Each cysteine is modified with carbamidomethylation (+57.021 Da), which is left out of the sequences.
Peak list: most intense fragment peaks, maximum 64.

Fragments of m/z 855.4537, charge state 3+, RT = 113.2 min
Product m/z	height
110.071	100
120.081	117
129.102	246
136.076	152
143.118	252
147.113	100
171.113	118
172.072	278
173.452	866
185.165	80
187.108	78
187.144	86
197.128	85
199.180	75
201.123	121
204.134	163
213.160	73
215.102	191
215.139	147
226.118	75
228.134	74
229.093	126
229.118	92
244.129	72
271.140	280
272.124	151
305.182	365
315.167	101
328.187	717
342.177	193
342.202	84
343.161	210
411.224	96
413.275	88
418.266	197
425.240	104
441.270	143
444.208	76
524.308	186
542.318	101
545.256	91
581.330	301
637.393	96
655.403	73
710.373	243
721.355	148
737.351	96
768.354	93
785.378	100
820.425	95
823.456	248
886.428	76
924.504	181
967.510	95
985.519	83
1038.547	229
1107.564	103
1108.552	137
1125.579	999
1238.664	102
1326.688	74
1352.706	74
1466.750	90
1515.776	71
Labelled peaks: y10 (1125.579), b3 (328.187), y3 (305.182), y5 (581.330), y7 (823.456), y1-H2O (129.102), y6 (710.373), y9 (1038.547), internal LDN (343.161), y4 (418.266), internal LNN (342.177), b2 (215.102), b5-H2O (524.308), y8 (924.504), y2 (204.134), Y immonium (136.076), internal LT (215.139), b4 (441.270), y10-NH3 (1108.552), internal NN (229.093), y4-NH3(2+) (201.123), y10-H2O (1107.564), y11 (1238.664), b5 (542.318), internal NIS (315.167), y1 (147.113), b6-H2O (637.393), b9-H2O (967.510), internal DL (229.118), y13 (1466.750), a4 (413.275), internal LT-CO (187.144), internal LT-H2O (197.128), internal DLL (342.202), b9 (985.519), a2 (187.108), internal TLDN (444.208), internal LN (228.134), b12 (1326.688), y12 (1352.706), b6 (655.403)
Likeliest peptide: VDLLTLDNTLNNISNTLEYLTGK
Match confidence: confident
Mods: none
Molecular formula: C112H186N28O40
Calculated monoisotopic mass: 2563.3381 Da
Precursor mass error: +0.5 ppm
Intensity explained: 67%
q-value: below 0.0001
Taxon: Sulfurospirillum multivorans
Observed mass: 2563.339 Da

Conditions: The study covers Sulfurospirillum multivorans and Sulfurospirillum cavolei NBRC 109482. The sample: material: cells; extract: crude extract, short SDS gel cleanup. The peptides result from digestion with trypsin. Data were collected with HCD fragmentation on Orbitrap Fusion.